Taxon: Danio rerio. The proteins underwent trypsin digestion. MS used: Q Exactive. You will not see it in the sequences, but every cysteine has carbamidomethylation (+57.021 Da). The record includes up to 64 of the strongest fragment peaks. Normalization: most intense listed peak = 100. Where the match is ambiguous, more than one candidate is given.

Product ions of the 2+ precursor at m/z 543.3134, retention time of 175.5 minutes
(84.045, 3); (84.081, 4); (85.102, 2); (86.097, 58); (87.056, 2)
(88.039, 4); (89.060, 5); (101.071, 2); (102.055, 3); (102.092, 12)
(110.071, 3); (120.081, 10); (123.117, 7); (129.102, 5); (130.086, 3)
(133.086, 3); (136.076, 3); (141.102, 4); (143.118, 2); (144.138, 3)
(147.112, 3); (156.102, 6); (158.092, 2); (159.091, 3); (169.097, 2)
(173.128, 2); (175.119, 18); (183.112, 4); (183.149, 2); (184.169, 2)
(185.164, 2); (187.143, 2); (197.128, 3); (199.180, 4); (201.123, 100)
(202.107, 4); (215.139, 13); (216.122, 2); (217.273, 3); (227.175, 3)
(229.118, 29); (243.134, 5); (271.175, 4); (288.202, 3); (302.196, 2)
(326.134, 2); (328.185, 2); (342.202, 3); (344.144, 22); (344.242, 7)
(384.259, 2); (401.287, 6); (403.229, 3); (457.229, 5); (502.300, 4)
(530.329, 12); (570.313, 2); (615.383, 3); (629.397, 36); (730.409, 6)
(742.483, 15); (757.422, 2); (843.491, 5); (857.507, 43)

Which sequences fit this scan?
DIDIVELLR (very high, 99%)

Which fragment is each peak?
immonium E-H2O = 84.045 | immonium L/I = 86.097 | a1+ = 88.039 | immonium E = 102.055 | y1-NH3+ = 158.092 | y1+ = 175.119 | LL-CO internal = 199.180 | a2+ = 201.123 | EL-CO internal = 215.139 | LL internal = 227.175 | b2+ = 229.118 | EL internal = 243.134 | y2-NH3+ = 271.175 | y2+ = 288.202 | b3-H2O+ = 326.134 | DIV internal = 328.185 | IDI internal = 342.202 | b3+ = 344.144 | y3-NH3+ = 384.259 | y3+ = 401.287 | b4+ = 457.229 | y4+ = 530.329 | y5+ = 629.397 | y6+ = 742.483 | y7+ = 857.507

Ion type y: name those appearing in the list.
y1, y2, y3, y4, y5, y6 and y7.

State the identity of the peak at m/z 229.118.
The peak at m/z 229.118 is b2+: the first 2 residues (DI), charge 1+.